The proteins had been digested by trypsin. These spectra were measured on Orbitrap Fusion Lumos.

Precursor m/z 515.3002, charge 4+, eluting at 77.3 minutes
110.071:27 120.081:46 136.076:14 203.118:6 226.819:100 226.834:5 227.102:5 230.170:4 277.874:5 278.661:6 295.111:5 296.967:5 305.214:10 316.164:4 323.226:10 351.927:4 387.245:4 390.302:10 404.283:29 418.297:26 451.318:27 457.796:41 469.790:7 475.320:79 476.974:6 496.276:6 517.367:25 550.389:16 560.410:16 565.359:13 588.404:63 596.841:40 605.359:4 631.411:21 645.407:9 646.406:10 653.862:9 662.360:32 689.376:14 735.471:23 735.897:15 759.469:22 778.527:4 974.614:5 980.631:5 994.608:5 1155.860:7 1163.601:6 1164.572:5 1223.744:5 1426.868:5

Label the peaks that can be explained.
ion	m/z
y5^2	457.796
y7^2	596.841
y8^2	662.360
y9^2	735.897
b1	418.297
b2	475.320
b3	588.404
b4	735.471
a1	390.302
a3	560.410
int(MY)	295.111
immonium H	110.071
immonium F	120.081
immonium Y	136.076
cleaved tag	305.214

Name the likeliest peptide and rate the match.
* (+304.21)-IGLFMYDHLGK(+304.21)R	98%